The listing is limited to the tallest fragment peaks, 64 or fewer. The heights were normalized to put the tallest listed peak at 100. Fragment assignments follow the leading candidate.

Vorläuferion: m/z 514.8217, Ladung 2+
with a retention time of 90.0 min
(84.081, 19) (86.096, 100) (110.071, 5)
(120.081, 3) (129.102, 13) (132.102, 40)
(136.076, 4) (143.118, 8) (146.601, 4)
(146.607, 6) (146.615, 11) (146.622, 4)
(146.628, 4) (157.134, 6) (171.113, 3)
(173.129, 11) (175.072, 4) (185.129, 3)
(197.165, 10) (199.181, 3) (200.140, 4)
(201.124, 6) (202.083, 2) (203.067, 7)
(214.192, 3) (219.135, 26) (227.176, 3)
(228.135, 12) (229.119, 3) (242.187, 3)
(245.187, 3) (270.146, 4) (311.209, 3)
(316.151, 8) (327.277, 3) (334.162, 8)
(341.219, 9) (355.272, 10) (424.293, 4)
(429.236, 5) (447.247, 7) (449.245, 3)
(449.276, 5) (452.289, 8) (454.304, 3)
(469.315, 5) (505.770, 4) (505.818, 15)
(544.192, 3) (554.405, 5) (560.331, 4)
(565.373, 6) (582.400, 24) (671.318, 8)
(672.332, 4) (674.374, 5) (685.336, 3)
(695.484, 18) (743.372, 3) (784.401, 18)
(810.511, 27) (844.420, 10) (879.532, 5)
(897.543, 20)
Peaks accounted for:
132.102	y1 +I
219.135	y2 +S
334.162	y3 +D
447.247	y4 +L
560.331	y5 +I
674.374	y6 +N
242.187	b2 +KI
355.272	b3 +L
469.315	b4 +N
582.400	b5 +I
695.484	b6 +L
810.511	b7 +D
897.543	b8 +S
449.276	b8^2+
201.124	y2-18
316.151	y3-18
429.236	y4-18
452.289	b4-17
565.373	b5-17
879.532	b8-18
214.192	a2
327.277	a3
554.405	a5
505.818	prec-18^2+
175.072	internal DS-28
199.181	internal IL-28
200.140	internal LN-28
203.067	internal DS
227.176	internal IL
228.135	internal LN
229.119	internal LD
341.219	internal ILN
454.304	internal ILNI
84.081	imm(K-17)
86.096	imm(L/I)
Ranking:
  KILNILDSI	very strong
Molecular formula: C47H85N11O14
Calculated monoisotopic mass: 1027.6277 Da
Matched intensity: 72%
From protein: Nuclear pore complex protein Nup205 (NUP205, Q92621)
Organism: Homo sapiens
Precursor neutral mass: 1027.629 Da

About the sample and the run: The sample is from Homo sapiens. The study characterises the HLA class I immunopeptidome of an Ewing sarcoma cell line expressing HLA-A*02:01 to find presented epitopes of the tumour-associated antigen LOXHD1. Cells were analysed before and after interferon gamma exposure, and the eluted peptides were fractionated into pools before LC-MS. Sample details: run type: fraction series; strain: SK-N-MC expressing HLA-A*02:01; material: cells; health: Ewing sarcoma; treatment: interferon gamma; dose: 100 IU/mL; time: 24 h; extract: HLA class I peptides (bb7.2 immunoprecipitation); fraction: 8. Undigested sample; no protease applied. The spectra come from Orbitrap Fusion, and fragmentation was by HCD.